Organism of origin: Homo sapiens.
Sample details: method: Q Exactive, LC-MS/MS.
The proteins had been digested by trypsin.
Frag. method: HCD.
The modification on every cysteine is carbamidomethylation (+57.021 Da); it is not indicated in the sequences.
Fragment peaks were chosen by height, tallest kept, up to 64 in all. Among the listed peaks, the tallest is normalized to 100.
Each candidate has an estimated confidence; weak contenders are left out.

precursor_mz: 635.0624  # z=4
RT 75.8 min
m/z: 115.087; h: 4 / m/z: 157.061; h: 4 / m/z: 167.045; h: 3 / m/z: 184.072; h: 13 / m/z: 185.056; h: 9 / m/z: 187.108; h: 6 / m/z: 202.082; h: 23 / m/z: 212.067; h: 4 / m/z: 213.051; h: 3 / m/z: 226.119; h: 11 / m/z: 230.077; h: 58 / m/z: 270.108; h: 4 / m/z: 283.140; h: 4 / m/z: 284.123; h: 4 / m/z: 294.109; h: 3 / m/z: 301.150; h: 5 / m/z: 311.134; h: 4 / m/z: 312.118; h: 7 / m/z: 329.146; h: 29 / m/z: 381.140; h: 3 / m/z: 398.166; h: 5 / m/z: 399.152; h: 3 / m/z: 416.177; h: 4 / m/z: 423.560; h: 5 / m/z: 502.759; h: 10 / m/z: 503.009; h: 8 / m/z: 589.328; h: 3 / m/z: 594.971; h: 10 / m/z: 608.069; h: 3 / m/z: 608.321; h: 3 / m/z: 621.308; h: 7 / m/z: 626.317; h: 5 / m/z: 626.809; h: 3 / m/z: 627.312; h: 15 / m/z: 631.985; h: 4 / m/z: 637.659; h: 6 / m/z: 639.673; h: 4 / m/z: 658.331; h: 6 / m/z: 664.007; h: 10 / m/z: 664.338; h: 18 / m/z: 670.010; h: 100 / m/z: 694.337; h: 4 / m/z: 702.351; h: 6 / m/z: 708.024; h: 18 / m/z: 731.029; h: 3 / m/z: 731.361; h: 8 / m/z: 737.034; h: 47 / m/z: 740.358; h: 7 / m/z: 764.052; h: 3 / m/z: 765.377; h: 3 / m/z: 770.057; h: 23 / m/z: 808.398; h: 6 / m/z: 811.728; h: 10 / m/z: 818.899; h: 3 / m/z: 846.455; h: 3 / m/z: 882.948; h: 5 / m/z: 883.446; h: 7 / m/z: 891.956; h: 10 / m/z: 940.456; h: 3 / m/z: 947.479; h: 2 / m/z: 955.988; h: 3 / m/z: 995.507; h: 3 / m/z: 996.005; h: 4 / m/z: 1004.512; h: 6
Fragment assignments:
423.560 → y10+++
891.956 → y15++
594.971 → y15+++
955.988 → y16++ +Q
637.659 → y16+++
1004.512 → y17++ +P
670.010 → y17+++
708.024 → y18+++ +N
737.034 → y19+++ +S
770.057 → y20+++ +V
808.398 → y21+++ +D
230.077 → b2 +ND
329.146 → b3 +V
416.177 → b4 +S
626.317 → y10-NH3++
882.948 → y15-H2O++
883.446 → y15-NH3++
947.479 → y16-NH3++
995.507 → y17-H2O++
996.005 → y17-NH3++
212.067 → b2-H2O
213.051 → b2-NH3
311.134 → b3-H2O
312.118 → b3-NH3
398.166 → b4-H2O
399.152 → b4-NH3
202.082 → a2
301.150 → a3
187.108 → int(VS)
226.119 → int(PQ)
283.140 → int(PQG)
Ranking:
#1 NDVSNPQGTLQDGTSRFTCRRK, 0.90
Calculated monoisotopic mass: 2536.2201 Da | Precursor error: +0.2 ppm | Protein: Alcohol dehydrogenase 1A (ADH1A, P07327) | Protein positions: 115-136